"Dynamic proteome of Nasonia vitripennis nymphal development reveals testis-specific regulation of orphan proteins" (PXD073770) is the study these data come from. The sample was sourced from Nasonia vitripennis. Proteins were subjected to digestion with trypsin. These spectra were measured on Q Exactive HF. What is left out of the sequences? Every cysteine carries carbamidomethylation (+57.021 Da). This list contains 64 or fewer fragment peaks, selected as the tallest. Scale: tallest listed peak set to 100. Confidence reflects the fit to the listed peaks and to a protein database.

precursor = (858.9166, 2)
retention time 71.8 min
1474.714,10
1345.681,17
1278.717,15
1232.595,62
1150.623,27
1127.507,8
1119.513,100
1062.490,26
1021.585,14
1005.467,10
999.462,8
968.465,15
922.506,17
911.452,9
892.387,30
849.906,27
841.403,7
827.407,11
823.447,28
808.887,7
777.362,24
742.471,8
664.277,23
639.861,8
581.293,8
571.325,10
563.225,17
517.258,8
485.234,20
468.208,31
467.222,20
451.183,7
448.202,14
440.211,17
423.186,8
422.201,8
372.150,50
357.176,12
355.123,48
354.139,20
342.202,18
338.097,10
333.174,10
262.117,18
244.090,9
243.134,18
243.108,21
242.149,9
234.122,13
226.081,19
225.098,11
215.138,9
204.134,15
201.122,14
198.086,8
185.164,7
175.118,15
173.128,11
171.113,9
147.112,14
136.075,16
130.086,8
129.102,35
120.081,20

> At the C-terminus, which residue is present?
K = lysine.

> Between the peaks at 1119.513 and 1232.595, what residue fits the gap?
Gap 113.082: leucine or isoleucine (L/I), residue mass 113.084.

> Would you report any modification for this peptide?
No.

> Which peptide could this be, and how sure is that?
QNEILGGIDLTDDEGK (99%)

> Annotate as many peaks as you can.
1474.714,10 y14
1345.681,17 y13
1278.717,15 unassigned
1232.595,62 y12
1150.623,27 unassigned
1127.507,8 unassigned
1119.513,100 y11
1062.490,26 y10
1021.585,14 unassigned
1005.467,10 y9
999.462,8 unassigned
968.465,15 unassigned
922.506,17 unassigned
911.452,9 unassigned
892.387,30 y8
849.906,27 precursor-H2O²⁺
841.403,7 unassigned
827.407,11 unassigned
823.447,28 unassigned
808.887,7 unassigned
777.362,24 y7
742.471,8 unassigned
664.277,23 y6
639.861,8 unassigned
581.293,8 b5-NH3
571.325,10 unassigned
563.225,17 y5
517.258,8 unassigned
485.234,20 b4
468.208,31 b4-NH3
467.222,20 b4-H2O
451.183,7 unassigned
448.202,14 y4
440.211,17 unassigned
423.186,8 unassigned
422.201,8 unassigned
372.150,50 b3
357.176,12 NEI internal
355.123,48 b3-NH3
354.139,20 b3-H2O
342.202,18 IDL internal
338.097,10 unassigned
333.174,10 y3
262.117,18 unassigned
244.090,9 NE internal
243.134,18 EI internal
243.108,21 b2
242.149,9 unassigned
234.122,13 unassigned
226.081,19 b2-NH3
225.098,11 b2-H2O
215.138,9 LT internal
204.134,15 y2
201.122,14 unassigned
198.086,8 unassigned
185.164,7 unassigned
175.118,15 unassigned
173.128,11 unassigned
171.113,9 LG internal
147.112,14 y1
136.075,16 unassigned
130.086,8 y1-NH3
129.102,35 y1-H2O
120.081,20 unassigned

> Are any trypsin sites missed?
Count: 0.

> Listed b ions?
b2, b3 and b4.

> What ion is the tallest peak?
The signal at m/z 1119.513 corresponds to y11, namely the last 11 residues (GGIDLTDDEGK), charge 1+.